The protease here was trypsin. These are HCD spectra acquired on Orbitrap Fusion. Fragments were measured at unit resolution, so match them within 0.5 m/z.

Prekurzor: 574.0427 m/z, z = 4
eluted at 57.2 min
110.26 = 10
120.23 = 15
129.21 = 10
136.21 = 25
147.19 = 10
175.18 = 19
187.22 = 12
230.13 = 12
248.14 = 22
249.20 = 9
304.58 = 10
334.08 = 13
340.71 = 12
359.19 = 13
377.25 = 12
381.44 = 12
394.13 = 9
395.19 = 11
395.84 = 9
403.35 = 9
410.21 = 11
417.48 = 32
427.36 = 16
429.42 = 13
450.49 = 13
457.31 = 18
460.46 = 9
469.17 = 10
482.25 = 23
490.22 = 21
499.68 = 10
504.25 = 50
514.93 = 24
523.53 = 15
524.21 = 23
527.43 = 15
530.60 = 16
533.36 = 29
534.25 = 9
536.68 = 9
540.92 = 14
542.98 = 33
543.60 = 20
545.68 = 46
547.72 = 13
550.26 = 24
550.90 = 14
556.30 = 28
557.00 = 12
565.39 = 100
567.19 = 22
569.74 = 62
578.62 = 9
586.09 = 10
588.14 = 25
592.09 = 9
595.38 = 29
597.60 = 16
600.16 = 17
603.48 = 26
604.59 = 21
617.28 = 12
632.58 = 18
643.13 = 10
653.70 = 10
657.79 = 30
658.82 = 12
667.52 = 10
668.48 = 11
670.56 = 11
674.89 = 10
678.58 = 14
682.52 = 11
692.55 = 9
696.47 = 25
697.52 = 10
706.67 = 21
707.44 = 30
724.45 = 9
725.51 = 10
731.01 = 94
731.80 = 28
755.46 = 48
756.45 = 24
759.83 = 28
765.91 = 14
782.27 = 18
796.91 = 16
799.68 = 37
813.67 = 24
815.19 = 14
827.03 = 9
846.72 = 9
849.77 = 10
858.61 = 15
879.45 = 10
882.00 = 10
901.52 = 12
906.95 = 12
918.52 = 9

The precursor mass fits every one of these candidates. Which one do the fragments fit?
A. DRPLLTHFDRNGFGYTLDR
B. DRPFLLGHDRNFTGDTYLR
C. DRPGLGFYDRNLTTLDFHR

Result: A, DRPLLTHFDRNGFGYTLDR.

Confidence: 0.99
Fragment assignments: 175.18 (y_1), 403.35 (y_3), 504.25 (y_4), 667.52 (y_5), 724.45 (y_6), 731.01 (y_12²⁺), 799.68 (y_13²⁺), 482.25 (b_4), 595.38 (b_5), 696.47 (b_6), 417.48 (b_7²⁺), 542.98 (b_14³⁺), 707.44 (b_18³⁺ or y_6-NH3), 569.74 (precursor-H2O⁴⁺), 110.26 (H immonium), 120.23 (F immonium), 136.21 (Y immonium), 697.52 (b_6 iso1)